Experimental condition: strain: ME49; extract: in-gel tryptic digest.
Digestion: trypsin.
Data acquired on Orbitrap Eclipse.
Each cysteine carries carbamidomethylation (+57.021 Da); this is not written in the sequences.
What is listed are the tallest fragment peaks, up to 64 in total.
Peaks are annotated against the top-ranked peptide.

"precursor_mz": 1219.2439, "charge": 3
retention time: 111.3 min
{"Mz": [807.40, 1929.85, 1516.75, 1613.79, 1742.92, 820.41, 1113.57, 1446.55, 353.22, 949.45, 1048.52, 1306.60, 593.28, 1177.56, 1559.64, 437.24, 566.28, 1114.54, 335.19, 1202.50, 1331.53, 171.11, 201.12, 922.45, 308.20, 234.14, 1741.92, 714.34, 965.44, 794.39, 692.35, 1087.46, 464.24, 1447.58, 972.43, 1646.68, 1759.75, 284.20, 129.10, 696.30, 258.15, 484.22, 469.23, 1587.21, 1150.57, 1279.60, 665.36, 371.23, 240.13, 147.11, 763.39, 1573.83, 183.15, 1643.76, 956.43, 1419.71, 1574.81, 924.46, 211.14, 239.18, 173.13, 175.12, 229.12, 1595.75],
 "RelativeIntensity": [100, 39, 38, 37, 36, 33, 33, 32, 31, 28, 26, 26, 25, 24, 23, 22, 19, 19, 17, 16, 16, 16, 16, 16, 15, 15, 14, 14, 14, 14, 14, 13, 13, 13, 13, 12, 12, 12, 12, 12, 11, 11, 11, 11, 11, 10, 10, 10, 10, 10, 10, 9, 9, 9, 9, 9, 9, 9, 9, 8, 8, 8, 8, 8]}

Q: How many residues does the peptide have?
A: Residue count: 33.

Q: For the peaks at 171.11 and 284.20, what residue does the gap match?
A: The observed gap, 113.09, agrees with the residue mass of leucine or isoleucine (L/I), 113.08.

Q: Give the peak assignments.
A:
y1: 147.11
y2: 234.14
y3: 335.19
y4: 464.24
y5: 593.28
y6: 692.35
y7: 763.39
y8: 820.41
y9: 949.45
y10: 1048.52
y11: 1177.56
y12: 1306.60
y13: 1419.71
y14: 1516.75
y15: 1613.79
y15^2: 807.40
b2: 171.11
b3: 284.20
b4: 371.23
b17: 1929.85
b17^2: 965.44
y1-18: 129.10
b4-18: 353.22
b17-18^2: 956.43
int LS-28: 173.13
int LP-28: 183.15
int LS: 201.12
int LP: 211.14
int ID: 229.12
int GLS-18: 240.13
int GLS: 258.15
int LPP: 308.20
int PPLE: 437.24
int PLEE: 469.23
int PPLEE: 566.28
int PPLEEV: 665.36

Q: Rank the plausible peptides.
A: LGLSIDEDDEELRAEEDLPPLEEVEGAVEETSK
Est. probability: 99%

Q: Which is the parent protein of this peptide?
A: Heat shock protein HSP90 (HSP90, A0A125YVB7), residues 671 to 703.

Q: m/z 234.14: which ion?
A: That's y2 at m/z 234.14, in other words the last 2 residues (SK), charge 1+.

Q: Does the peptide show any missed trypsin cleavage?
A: n = 1; after R13.

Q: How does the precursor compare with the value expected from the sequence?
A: Taking 1219.2459 as the calculated m/z, the error equals -1.7 ppm.